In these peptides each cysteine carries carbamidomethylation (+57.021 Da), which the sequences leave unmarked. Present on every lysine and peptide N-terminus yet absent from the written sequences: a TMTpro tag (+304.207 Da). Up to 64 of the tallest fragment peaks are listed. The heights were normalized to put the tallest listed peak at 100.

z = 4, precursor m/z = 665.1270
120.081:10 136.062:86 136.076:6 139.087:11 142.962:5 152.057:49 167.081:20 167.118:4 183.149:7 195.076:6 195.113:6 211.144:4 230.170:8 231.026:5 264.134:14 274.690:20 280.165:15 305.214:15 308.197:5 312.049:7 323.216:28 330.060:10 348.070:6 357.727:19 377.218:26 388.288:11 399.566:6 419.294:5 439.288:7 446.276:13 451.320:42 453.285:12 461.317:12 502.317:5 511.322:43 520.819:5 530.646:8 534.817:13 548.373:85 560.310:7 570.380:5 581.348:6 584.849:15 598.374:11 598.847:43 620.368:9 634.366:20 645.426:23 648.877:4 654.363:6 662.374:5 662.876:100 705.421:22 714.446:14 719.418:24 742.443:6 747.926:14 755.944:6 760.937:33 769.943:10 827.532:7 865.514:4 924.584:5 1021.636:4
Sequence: RHPPLYQAGLTPPLS(ph)PPK
Match confidence: confident, 99%
Other possibilities: none
Modified residues: phosphorylation on S15; Precursor mass error: +1.4 ppm; Backbone bonds with an ion: 12 of 17; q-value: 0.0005; Organism: Mus musculus; Order not fixed by the main ion series: P3-L5, P12-S15
Annotated peaks:
| m/z | ion |
|---|---|
| 662.876 | b(9)++ |
| 548.373 | y(2) |
| 511.322 | y(7)-H3PO4++ |
| 598.847 | b(7)++ |
| 451.320 | y(1) |
| 760.937 | b(11)-H2O++ |
| 323.216 | y(3)++ |
| 719.418 | b(10)++ |
| 645.426 | y(3) |
| 634.366 | b(8)++ |
| 274.690 | y(2)++ |
| 357.727 | y(4)-H3PO4++ |
| 305.214 | cleaved tag |
| 714.446 | y(4)-H3PO4 |
| 534.817 | b(6)++ |
| 453.285 | b(5)++ |
| 461.317 | b(1) |
| 598.374 | b(2) |
| 769.943 | b(11)++ |
| 183.149 | internal PL-CO |
| 560.310 | y(7)++ |
| 827.532 | y(5)-H3PO4 |
| 195.113 | internal PP |
| 654.363 | b(9)-NH3++ |
| 136.076 | Imm-Y |
| 581.348 | b(2)-NH3 |
| 399.566 | b(7)+++ |
| 924.584 | y(6)-H3PO4 |
| 308.197 | internal PPL |
| 570.380 | a(2) |
| 1021.636 | y(7)-H3PO4 |
| 167.118 | internal PP-CO |
| 211.144 | internal PL |

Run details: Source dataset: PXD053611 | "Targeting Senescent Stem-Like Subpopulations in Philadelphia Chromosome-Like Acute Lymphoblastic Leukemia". The sample was taken from Mus musculus. Cells were lysed, digested, desalted and labelled with TMT16, then pooled. The pool was separated by high-pH HPLC into 40 fractions concatenated to 20. Phosphopeptides were enriched with TiO2 and analysed on a Q Exactive HF. The sample was digested using trypsin. The fragmentation method was HCD, and the measurements were made on Q Exactive HF.